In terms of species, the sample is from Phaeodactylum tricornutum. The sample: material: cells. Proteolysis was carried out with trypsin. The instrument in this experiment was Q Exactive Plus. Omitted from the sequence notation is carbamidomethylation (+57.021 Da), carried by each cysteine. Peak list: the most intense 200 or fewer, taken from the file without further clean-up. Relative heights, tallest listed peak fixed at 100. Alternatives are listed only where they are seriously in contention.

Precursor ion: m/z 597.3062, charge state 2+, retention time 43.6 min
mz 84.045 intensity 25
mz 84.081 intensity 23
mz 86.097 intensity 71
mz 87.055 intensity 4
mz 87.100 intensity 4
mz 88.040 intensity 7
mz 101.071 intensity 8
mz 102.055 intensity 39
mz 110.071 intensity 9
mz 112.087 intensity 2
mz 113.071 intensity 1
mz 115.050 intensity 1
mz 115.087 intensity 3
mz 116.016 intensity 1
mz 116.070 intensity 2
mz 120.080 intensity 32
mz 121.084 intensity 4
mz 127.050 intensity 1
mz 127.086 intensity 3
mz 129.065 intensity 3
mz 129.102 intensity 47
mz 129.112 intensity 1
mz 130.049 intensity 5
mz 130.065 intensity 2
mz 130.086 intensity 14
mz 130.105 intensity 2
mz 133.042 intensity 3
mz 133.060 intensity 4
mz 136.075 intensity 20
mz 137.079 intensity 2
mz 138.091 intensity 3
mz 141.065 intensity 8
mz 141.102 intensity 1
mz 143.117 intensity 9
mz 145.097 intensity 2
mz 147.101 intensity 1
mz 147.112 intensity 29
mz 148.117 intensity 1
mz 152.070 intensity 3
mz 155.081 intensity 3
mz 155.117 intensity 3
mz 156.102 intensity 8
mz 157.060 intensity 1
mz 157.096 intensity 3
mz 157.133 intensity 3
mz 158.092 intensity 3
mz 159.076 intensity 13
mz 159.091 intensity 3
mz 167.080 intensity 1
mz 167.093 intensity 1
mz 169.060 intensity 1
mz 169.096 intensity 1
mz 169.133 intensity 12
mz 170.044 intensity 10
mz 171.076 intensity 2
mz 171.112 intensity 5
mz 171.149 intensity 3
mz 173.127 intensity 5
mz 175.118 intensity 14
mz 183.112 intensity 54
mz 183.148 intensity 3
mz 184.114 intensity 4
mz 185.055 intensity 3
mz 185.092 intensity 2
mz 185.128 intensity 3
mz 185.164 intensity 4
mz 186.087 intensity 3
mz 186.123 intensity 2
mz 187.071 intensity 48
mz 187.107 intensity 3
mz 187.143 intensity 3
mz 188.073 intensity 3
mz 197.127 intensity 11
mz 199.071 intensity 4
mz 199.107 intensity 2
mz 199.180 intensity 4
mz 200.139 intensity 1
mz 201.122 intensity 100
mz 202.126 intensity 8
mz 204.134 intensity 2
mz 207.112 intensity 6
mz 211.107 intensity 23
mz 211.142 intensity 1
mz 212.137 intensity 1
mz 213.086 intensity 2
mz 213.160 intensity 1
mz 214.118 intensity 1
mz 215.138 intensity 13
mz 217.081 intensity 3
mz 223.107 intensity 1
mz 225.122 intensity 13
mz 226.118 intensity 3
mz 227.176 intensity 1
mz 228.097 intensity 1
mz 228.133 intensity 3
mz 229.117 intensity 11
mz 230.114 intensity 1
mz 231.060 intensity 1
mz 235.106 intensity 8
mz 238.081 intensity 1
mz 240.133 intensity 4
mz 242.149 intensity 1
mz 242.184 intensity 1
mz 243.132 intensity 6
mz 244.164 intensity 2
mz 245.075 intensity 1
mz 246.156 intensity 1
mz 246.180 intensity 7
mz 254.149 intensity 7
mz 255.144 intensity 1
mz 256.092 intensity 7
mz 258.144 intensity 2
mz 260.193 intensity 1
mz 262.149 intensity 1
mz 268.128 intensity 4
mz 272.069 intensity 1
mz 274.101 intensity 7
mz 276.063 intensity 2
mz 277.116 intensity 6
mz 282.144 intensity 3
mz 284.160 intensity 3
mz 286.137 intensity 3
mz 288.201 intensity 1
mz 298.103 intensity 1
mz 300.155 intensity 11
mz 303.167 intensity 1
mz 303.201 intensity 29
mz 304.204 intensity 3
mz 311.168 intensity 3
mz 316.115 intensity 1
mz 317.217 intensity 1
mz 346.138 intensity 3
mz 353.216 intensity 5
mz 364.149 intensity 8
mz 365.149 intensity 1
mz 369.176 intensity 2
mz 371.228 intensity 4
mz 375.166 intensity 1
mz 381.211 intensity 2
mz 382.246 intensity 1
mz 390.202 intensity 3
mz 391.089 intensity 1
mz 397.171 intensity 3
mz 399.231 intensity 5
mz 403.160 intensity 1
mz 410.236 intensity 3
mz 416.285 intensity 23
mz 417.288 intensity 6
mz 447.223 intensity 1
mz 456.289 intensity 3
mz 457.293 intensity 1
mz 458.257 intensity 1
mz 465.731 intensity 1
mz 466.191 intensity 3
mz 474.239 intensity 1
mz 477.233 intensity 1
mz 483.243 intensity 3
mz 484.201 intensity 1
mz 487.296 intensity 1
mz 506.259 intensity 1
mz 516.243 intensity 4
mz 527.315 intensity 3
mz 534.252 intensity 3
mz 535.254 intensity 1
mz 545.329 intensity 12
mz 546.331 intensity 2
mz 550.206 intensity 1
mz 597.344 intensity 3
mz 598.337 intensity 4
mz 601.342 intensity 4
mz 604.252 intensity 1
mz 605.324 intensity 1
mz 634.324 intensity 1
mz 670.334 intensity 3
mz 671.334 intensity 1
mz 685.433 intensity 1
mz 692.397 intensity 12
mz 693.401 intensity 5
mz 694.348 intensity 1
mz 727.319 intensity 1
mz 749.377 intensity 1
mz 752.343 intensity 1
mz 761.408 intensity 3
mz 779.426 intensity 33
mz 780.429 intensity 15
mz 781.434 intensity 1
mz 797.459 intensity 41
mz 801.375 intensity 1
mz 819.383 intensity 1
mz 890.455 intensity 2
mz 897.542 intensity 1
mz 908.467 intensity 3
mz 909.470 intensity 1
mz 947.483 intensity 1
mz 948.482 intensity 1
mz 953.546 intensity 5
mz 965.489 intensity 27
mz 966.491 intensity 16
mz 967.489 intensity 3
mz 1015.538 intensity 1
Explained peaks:
y1 +K 147.112
y2 +V 246.180
y3 +G 303.201
y4 +L 416.285
y5 +E 545.329
y6 +F 692.397
y7 +S 779.426
y8 +E 908.467
y9 +G 965.489
b2 +EV 229.117
b3 +G 286.137
y1-H2O 129.102
y1-NH3 130.086
y5-H2O 527.315
y7-H2O++ 381.211
y8-H2O 890.455
y9-H2O 947.483
y9-H2O++ 474.239
b2-H2O 211.107
b3-H2O 268.128
b4-H2O 397.171
b5-H2O 484.201
a1 102.055
a2 201.122
a3 258.144
internal LG-CO 143.117
internal VG 157.096
internal GE-CO 159.076
internal GE-H2O 169.060
internal LG 171.112
internal GE 187.071
internal ES-H2O 199.071
internal SF-CO 207.112
internal EL-CO 215.138
internal ES 217.081
internal EL-H2O 225.122
internal SF 235.106
internal EL 243.132
internal GES-H2O 256.092
internal GES 274.101
internal FE 277.116
internal ELG-H2O 282.144
internal ELG 300.155
internal ESF-H2O 346.138
internal ESF 364.149
internal FEL 390.202
internal FELG 447.223
internal SFEL 477.233
imm. E-H2O 84.045
imm. K-NH3 84.081
imm. L/I 86.097
imm. F 120.080
imm. L/I iso1 87.100
imm. F iso1 121.084
y1 iso1 148.117
internal GE iso1 188.073
a2 iso1 202.126
y3 iso1 304.204
internal ESF iso1 365.149
y4 iso1 417.288
y5 iso1 546.331
y6 iso1 693.401
y7 iso1 780.429
y7 iso2 781.434
y8 iso1 909.470
y9-H2O iso1 948.482
y9 iso1 966.491
y9 iso2 967.489
Best candidate: EVGESFELGVK
P(correct): 99%
Molecular formula: C53H84N12O19
Organism: Phaeodactylum tricornutum